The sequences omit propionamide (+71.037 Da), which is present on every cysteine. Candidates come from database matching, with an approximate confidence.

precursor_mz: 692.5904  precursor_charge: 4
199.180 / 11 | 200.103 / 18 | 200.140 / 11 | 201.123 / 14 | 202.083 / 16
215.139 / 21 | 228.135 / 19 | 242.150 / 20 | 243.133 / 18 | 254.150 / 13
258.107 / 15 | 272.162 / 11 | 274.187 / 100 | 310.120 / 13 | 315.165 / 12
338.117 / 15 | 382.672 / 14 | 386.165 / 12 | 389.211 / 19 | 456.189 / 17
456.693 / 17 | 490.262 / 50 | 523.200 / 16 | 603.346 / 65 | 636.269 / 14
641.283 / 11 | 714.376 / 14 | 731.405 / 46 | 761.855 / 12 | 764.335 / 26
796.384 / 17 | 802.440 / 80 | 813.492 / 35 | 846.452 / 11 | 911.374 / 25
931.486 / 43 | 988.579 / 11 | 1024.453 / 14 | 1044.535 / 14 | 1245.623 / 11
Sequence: YCGQLQM(ox)IQEQISNLEAQITDVR, very high, 99%
Modified residues: oxidation on M7
Elemental formula: C116H191N33O41S2
Monoisotopic mass: 2766.3317 Da
Explained intensity: 76%
Bonds covered: 12 of 22
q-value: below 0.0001
Precursor neutral mass: 2766.332 Da
Ions assigned: 200.103 = int AQ; 200.140 = int NL-CO; 201.123 = int IS; 202.083 = int SN; 215.139 = int IT; 228.135 = int NL; 242.150 = int QL; 243.133 = int LE; 258.107 = int QE; 274.187 = y2; 310.120 = a2; 315.165 = int ISN; 338.117 = b2; 386.165 = int QEQ; 389.211 = y3; 490.262 = y4; 523.200 = b4; 603.346 = y5; 714.376 = y6-NH3; 731.405 = y6; 764.335 = b6; 802.440 = y7; 911.374 = b7; 931.486 = y8; 1024.453 = b8

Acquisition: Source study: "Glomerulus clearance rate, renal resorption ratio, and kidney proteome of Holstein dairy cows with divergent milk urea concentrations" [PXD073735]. Source species: Bos taurus. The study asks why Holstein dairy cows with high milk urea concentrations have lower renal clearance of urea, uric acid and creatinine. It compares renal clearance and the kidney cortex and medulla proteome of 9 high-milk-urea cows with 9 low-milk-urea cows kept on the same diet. Recorded for this sample: strain: German Holstein; material: kidney cortex and medulla; medium: total mixed ration, 15% crude protein. The proteins underwent trypsin digestion. MS used: Q Exactive HF.